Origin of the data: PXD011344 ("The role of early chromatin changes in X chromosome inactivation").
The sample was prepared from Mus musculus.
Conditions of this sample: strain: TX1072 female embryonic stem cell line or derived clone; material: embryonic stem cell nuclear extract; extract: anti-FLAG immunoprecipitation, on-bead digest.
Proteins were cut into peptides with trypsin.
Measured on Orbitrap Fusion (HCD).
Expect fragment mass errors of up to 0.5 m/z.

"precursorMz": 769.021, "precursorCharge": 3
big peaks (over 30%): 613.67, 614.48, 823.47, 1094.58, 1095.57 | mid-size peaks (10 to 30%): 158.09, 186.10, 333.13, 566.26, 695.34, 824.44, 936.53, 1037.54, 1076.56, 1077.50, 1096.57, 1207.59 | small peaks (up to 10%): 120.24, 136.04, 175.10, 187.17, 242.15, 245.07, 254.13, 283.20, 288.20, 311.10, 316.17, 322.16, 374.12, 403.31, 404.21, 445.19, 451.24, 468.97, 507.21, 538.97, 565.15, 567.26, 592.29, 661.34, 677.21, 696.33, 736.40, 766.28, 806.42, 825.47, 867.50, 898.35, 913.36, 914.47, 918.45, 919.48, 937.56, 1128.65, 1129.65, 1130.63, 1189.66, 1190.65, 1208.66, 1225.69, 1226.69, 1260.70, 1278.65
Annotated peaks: y1 +R 175.10 | y2 +L 288.20 | y3 +Y 451.24 | y4 +D 566.26 | y5 +E 695.34 | y6 +Q 823.47 | y7 +I 936.53 | y8 +T 1037.54 | y9 +G 1094.58 | y10 +I 1207.59 | y11 +A 1278.65 | b2 +NA 186.10 | b3 +F 333.13 | b4 +A 404.21 | b5 +C 507.21 | b8 +FDE 898.35 | y7-H2O 918.45 | y9-H2O 1076.56 | y9-NH3 1077.50 | y10-H2O 1189.66 | y11-H2O 1260.70 | b3-NH3 316.17 | a2 or y1-NH3 158.09 | imm(F) 120.24 | imm(Y) 136.04 | y4 isotope 567.26 | y5 isotope 696.33 | y6 isotope 824.44 | y7 isotope 937.56 | y9 isotope 1095.57 | y10 isotope 1208.66
Match: NAFACFDEEAIGTIQEDYLR
Conf.: secure
Modifications: none
Neutral mass: 2304.041 Da
Order not fixed by the main ion series: N1-A2, F6-E8